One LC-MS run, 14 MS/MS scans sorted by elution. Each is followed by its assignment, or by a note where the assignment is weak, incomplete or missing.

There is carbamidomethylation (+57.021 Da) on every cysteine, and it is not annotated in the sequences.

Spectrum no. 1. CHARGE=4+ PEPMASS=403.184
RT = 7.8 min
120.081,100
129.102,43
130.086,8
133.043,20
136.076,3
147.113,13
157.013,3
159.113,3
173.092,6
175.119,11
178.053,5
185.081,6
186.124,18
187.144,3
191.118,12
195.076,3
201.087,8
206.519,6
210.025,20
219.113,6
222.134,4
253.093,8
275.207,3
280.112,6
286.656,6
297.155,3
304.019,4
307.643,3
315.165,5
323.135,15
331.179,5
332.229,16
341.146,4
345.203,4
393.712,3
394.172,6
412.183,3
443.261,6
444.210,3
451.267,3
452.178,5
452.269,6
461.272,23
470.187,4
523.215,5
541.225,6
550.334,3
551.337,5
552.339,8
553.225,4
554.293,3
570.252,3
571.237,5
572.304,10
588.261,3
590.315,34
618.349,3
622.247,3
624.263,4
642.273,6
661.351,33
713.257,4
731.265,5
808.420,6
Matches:
1. AD[Dehydrated]DKETCFAEEGKK: 0.35
2. ADD[Dehydrated]KETCFAEEGKK: 0.35
3. ADDKE[Dehydrated]TCFAEEGKK: 0.10
These differ only in where the modification sits.
Identified fragments, assuming the first:
120.081 immonium F
129.102 y1-H2O+
590.315 y5+
661.351 y6+
461.272 y4+
133.043 immonium C(cam)
186.124 internal GK
332.229 y3+
147.113 y1+
191.118 internal FA-CO
572.304 y5-H2O+
130.086 y1-NH3+
201.087 internal AE
219.113 internal FA
394.172 b4-H2O+
443.261 y4-H2O+
541.225 b5+
173.092 internal AE-CO
286.656 y5-H2O++
808.420 y7+
642.273 b6+
523.215 b5-H2O+
315.165 internal EGK
331.179 y6++
222.134 y4-H2O++
624.263 b6-H2O+
341.146 internal D[Dehydrated]DK
470.187 internal D[Dehydrated]DKE
444.210 internal EEGK
275.207 y2+
412.183 b4+
297.155 internal EGK-H2O

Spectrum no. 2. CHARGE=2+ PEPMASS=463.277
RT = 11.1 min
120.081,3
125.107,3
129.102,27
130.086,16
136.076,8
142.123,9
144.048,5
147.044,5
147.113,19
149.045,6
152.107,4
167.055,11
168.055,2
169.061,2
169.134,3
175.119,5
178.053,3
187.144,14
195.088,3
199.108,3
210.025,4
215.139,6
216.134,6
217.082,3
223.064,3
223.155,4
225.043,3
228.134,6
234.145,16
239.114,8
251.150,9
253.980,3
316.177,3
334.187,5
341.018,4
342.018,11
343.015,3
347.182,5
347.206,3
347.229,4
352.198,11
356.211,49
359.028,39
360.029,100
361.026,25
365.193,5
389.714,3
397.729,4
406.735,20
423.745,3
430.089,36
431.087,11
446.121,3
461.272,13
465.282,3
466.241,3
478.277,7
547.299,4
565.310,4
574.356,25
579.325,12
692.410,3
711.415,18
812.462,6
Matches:
1. LTHLNLSK: 0.99
Modified residues: none
Residues whose order the peaks leave open: none
Identified fragments:
356.211 y6++
129.102 y1-H2O+
574.356 y5+
406.735 y7++
147.113 y1+
711.415 y6+
130.086 y1-NH3+
234.145 y2+
187.144 a2+
461.272 y4+
579.325 b5+
352.198 b3+
478.277 internal HLNL
812.462 y7+
216.134 y2-H2O+
215.139 b2+
365.193 internal HLN
334.187 b3-H2O+
397.729 y7-H2O++
347.229 y3+
466.241 internal THLN
347.206 y6-H2O++
692.410 b6+
465.282 b4+

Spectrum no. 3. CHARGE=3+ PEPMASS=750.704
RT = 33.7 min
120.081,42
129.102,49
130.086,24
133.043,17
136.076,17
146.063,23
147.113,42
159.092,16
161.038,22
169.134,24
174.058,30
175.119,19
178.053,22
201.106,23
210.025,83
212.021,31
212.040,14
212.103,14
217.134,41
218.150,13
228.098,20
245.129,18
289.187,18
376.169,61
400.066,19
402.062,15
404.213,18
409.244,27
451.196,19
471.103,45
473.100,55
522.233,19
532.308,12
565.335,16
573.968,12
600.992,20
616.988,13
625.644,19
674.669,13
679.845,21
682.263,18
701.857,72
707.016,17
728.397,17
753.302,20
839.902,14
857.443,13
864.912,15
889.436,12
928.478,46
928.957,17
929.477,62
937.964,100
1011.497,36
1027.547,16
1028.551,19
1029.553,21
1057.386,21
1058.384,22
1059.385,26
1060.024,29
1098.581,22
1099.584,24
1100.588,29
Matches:
1. MPFPVNHGASSEDTLLKDAAK with a sodium ion in place of a proton (+21.982 Da) (unlocalised): 0.90
Identified fragments:
937.964 y18++
376.169 b3+
129.102 y1-H2O+
120.081 immonium F
147.113 y1+
1011.497 y19++
1060.024 y20++
130.086 y1-NH3+
201.106 a2+
625.644 y18+++
404.213 y4+
289.187 y3+
707.016 y20+++
928.957 y18-H2O++
839.902 y16++
218.150 y2+
674.669 y19+++
532.308 y5+
889.436 y17++

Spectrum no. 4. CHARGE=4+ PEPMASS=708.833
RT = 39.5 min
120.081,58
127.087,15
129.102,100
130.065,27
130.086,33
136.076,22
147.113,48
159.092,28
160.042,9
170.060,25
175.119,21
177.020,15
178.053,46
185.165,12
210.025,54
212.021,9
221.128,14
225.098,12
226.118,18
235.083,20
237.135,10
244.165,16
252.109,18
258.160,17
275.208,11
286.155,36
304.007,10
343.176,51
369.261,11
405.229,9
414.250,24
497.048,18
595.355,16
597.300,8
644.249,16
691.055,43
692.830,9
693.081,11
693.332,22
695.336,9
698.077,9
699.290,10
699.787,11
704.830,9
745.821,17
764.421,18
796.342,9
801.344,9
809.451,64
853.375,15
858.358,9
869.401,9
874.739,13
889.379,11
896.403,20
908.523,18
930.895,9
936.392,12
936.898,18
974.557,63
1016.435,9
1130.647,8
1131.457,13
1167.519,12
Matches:
1. LVRPEVDVM[Oxidation]CTAFHDNEETFLKK + a calcium ion in place of two protons (+37.947 Da) (site open): 0.40
Identified fragments:
129.102 y1-H2O+
809.451 b7+
120.081 immonium F
147.113 y1+
130.086 y1-NH3+
693.332 precursor-CH4SO++++ 2nd isotope
908.523 b8+
595.355 b5+
853.375 b21+++
185.165 a2+
693.081 precursor-CH4SO++++ isotope
889.379 y14++
369.261 b3+
275.208 y2+
405.229 b7++
692.830 precursor-CH4SO++++

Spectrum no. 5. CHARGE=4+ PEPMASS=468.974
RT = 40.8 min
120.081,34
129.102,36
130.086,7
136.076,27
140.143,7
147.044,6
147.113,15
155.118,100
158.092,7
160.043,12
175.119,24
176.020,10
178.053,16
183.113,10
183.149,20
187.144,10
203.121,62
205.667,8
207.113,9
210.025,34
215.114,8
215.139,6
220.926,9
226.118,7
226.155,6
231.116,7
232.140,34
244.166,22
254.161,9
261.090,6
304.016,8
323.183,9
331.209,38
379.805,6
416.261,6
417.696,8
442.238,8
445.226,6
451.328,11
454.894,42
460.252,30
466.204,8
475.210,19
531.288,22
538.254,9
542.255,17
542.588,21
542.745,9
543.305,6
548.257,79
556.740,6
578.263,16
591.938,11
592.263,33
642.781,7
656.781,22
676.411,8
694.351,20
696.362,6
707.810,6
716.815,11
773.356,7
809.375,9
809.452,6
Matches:
1. VMPICLPSKDYAEVGR and a potassium ion in place of a proton (+37.956 Da), position not fixed by the fragments: 0.90
Identified fragments:
548.257 y14+++
203.121 a2+
331.209 y3+
232.140 y2+
460.252 y4+
136.076 immonium Y
175.119 y1+
531.288 y5+
694.351 y6+
716.815 y12++
591.938 y15+++
442.238 y4-H2O+
215.114 y2-NH3+
231.116 b2+
773.356 y13++
158.092 y1-NH3+
707.810 y12-H2O++
696.362 b6-H2O+

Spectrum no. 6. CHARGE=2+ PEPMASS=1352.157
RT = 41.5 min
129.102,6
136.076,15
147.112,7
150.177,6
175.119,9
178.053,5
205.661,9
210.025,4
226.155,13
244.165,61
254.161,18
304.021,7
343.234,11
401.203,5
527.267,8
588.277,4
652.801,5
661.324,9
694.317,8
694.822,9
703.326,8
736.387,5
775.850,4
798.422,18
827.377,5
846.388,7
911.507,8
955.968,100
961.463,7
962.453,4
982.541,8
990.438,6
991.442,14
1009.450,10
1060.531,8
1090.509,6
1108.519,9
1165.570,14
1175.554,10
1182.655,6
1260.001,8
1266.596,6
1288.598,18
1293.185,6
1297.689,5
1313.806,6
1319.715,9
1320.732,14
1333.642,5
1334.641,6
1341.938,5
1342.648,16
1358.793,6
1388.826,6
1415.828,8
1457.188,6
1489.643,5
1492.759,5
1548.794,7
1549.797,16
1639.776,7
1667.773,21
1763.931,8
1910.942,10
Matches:
1. AVSDGYSCVTLGGDHSLAIGTISGHAR with an M+2 precursor: 0.90
Modified residues: only the fixed ones
Residues whose order the peaks leave open: A1-L11, G12-D14, S16-L17, G20-I22, S23-A26
Identified fragments:
798.422 y8+
1342.648 precursor-NH3++
1549.797 y16+ isotope
136.076 immonium Y
1319.715 y13+
175.119 y1+
982.541 y10+
911.507 y9+
527.267 y5+
1548.794 y16+
1182.655 y12+

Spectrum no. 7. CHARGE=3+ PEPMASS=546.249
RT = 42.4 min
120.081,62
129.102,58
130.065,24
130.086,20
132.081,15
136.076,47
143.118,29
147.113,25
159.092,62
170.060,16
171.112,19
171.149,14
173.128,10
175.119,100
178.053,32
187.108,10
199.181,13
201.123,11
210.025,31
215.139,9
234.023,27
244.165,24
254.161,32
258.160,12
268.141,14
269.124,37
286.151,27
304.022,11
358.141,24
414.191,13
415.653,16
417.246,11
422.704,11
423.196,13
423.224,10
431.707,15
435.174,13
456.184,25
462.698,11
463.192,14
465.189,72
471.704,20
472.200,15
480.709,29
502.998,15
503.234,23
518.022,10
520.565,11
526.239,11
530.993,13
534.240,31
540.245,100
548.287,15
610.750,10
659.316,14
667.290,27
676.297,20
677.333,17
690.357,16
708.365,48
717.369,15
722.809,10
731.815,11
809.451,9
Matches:
1. ERPPLDVDEMLER and a calcium ion in place of two protons (+37.947 Da), position not fixed by the fragments: 0.90
Identified fragments:
175.119 y1+
540.245 precursor-H2O+++
465.189 y7++
708.365 b6+
269.124 b2-NH3+
254.161 internal RP
480.709 b8++
667.290 b11++
286.151 b2+
456.184 y7-H2O++
503.234 y12+++
471.704 b8-H2O++
676.297 y11++
677.333 y5+
690.357 b6-H2O+
415.653 y6++
548.287 y4+
472.200 b8-NH3++
659.316 y5-H2O+
268.141 b2-H2O+
731.815 b12++
417.246 y3+
423.224 internal PPLD
722.809 b12-H2O++
610.750 b10++

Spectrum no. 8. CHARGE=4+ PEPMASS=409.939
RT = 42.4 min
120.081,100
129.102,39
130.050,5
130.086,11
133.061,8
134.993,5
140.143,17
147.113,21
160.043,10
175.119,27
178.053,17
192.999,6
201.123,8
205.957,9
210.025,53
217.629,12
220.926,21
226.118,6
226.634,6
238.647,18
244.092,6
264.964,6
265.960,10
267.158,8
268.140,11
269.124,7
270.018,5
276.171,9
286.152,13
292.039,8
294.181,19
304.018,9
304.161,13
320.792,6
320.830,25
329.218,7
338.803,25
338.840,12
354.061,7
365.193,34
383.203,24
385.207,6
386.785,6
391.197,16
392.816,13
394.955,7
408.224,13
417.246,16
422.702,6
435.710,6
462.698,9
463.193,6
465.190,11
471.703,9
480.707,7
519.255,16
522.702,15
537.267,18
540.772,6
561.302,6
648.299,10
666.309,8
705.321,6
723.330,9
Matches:
1. ERPPLDVDEMLER and a calcium ion in place of two protons (+37.947 Da), position not fixed by the fragments: 0.90
Identified fragments:
365.193 b3-H2O+
175.119 y1+
383.203 b3+
417.246 y3+
522.702 y8++
286.152 b2+
304.161 y2+
465.190 y7++
268.140 b2-H2O+
471.703 b8-H2O++
269.124 b2-NH3+
480.707 b8++

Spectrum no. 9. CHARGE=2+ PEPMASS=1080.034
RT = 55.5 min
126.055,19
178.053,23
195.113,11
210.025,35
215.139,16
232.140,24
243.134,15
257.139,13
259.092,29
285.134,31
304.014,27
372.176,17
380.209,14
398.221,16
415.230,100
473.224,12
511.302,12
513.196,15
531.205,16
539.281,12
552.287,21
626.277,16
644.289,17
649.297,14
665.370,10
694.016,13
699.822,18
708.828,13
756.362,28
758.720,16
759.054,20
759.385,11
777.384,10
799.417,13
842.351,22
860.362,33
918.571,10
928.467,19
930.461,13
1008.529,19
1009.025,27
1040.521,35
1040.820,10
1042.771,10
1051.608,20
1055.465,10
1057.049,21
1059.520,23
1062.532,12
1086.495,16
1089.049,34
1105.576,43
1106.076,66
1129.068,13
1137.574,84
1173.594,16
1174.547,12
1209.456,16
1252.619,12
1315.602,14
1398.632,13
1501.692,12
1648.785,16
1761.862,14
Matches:
1. HFILFNNVDGHLYELDGR: 0.85
Modified residues: none
Residues whose order the peaks leave open: H1-F2, N6-V8, G10-D16, G17-R18
Identified fragments:
285.134 b2+
232.140 y2+
1059.520 y9+
398.221 b3+
1648.785 y14+
380.209 b3-H2O+
1761.862 y15+
257.139 a2+
1501.692 y13+
1174.547 y10+
511.302 b4+
777.384 b13-NH3++

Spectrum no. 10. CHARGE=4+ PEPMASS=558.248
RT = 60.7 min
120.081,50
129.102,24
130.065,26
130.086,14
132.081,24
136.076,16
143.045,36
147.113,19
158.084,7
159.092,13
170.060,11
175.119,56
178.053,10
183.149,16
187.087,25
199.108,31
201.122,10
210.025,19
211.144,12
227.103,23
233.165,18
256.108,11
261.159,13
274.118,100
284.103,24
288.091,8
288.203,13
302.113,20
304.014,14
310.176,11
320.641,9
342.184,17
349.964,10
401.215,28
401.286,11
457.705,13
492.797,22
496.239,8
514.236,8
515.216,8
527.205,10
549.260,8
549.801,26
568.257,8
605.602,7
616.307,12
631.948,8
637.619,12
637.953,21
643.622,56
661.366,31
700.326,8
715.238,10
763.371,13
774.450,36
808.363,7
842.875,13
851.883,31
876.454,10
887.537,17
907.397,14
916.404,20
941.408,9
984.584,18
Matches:
1. DWPESSEKIEDIFSQPER, carrying a potassium ion in place of a proton (+37.956 Da) at an undetermined site: 0.90
Identified fragments:
274.118 a2+
175.119 y1+
643.622 y16+++
120.081 immonium F
199.108 internal PE-CO
851.883 y14++
401.215 y3+
284.103 b2-H2O+
227.103 internal PE
916.404 y15++
302.113 b2+
233.165 internal IF-CO
907.397 y15-H2O++
763.371 y6+
842.875 y14-H2O++
261.159 internal IF
159.092 immonium W
616.307 y5+
876.454 y7+
941.408 b8-H2O+
515.216 y8++
568.257 y14+++
700.326 y11++
808.363 y13++

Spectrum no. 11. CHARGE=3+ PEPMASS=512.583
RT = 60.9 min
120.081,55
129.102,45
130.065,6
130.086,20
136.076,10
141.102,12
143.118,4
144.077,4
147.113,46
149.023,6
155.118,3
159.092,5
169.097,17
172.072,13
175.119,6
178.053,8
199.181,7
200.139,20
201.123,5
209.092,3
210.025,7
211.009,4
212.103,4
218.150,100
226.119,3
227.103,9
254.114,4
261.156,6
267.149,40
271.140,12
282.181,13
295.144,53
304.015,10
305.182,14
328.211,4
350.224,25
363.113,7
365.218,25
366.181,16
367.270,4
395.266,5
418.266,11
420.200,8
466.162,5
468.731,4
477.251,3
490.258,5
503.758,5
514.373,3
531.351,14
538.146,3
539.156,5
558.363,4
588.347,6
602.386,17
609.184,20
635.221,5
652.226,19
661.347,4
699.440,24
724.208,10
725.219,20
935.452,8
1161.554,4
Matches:
1. NGVVDADIPALLGTK and an iron(III) ion in place of three protons (+52.911 Da), position not fixed by the fragments: 0.90
Identified fragments:
147.113 y1+
129.102 y1-H2O+
350.224 y7++
699.440 y7+
609.184 b6+
130.086 y1-NH3+
602.386 y6+
531.351 y5+
305.182 y3+
282.181 internal IPA
172.072 b2+
271.140 b3+
418.266 y4+
724.208 b7+
201.123 y4-NH3++
395.266 internal IPAL
144.077 a2+
254.114 b3-NH3+
538.146 b5+

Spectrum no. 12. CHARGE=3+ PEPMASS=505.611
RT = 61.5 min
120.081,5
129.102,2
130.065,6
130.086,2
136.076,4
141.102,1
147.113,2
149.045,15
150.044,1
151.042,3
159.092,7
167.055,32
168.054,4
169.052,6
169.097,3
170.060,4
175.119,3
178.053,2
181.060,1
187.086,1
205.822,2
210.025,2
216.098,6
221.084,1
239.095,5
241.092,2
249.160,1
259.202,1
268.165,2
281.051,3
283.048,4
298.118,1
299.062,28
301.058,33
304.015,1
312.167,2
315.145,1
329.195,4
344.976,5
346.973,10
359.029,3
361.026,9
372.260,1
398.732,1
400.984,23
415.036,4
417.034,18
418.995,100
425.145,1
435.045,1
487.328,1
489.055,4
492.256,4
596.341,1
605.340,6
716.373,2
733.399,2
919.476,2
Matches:
1. SQLPAVWQLYPGR: 0.90
Modified residues: none
Residues whose order the peaks leave open: S1-Q2, L3-V6, P11-G12
Identified fragments:
159.092 immonium W
216.098 b2+
605.340 y5+
492.256 y4+
329.195 y3+
136.076 immonium Y
175.119 y1+
733.399 y6+
716.373 y6-NH3+
919.476 y7+
312.167 y3-NH3+
596.341 b6+

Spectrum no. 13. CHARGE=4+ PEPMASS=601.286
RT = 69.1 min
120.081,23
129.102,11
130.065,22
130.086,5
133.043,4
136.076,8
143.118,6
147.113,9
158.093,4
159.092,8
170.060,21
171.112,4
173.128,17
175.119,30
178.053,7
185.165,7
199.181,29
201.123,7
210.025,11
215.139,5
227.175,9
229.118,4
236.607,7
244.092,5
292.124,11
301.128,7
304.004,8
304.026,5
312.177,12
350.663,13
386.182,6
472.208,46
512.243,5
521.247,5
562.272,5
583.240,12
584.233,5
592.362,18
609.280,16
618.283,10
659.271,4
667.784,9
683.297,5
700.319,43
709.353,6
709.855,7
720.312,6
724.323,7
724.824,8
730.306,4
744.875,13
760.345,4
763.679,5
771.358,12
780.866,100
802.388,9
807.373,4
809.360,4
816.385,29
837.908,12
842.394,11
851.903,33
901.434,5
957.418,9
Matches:
1. LLQDEFPGIPSPLDAAVECHR with a calcium ion in place of two protons (+37.947 Da) (unlocalised): 0.90
Identified fragments:
472.208 y3+
700.319 y5+
175.119 y1+
199.181 a2+
120.081 immonium F
350.663 y5++
312.177 y2+
583.240 y4-H2O+
771.358 y6+
292.124 y4-H2O++
842.394 y7+
227.175 b2+
957.418 y8+
236.607 y3++
301.128 y4++
386.182 y6++
683.297 y18+++
763.679 y20+++
133.043 immonium C(cam)
158.093 y1-NH3+

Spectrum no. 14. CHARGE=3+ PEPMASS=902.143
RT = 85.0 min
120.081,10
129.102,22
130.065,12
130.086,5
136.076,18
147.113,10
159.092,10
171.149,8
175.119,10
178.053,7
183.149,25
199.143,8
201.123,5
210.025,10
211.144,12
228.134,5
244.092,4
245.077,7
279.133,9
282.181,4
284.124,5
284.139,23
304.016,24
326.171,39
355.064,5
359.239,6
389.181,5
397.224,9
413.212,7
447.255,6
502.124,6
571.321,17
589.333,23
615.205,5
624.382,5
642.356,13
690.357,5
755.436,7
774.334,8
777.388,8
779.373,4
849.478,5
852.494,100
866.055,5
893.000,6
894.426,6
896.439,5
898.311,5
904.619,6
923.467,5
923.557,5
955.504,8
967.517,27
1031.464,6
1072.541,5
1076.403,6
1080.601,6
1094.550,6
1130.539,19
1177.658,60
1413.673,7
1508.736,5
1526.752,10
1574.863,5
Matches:
1. VVDEEAMEKVPWIPLDPLAPDLAR with an M+1 precursor: 0.99
Modified residues: none
Residues whose order the peaks leave open: D3-M7, E8-K9, P11-W12, P20-D21, L22-A23
Identified fragments:
852.494 y8+
1177.658 y11+
326.171 internal PLD
967.517 y9+
183.149 internal IP-CO
284.139 internal PW
589.333 y11++
1130.539 b10+
571.321 y5+
642.356 y6+
211.144 internal IP
159.092 immonium W
1526.752 b13+
175.119 y1+
397.224 internal PWI
171.149 a2+
199.143 b2+
774.334 b7+
1413.673 b12+
245.077 internal DE
755.436 y7+
359.239 y3+
1031.464 b9+
1080.601 y10+
284.124 internal APD
1508.736 b13-H2O+
282.181 internal PLA

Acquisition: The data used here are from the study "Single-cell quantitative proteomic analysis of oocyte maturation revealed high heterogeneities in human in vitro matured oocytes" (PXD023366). The sample comes from Homo sapiens. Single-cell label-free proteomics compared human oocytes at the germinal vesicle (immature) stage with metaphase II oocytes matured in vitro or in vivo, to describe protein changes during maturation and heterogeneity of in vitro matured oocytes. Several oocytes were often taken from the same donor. Single oocytes lysed in RapiGest, reduced with DTT, alkylated with iodoacetamide, digested with trypsin, desalted on StageTips; label-free LC-MS/MS on a Q Exactive HF. Peptides were produced with trypsin as the protease. Acquired on Q Exactive HF with HCD.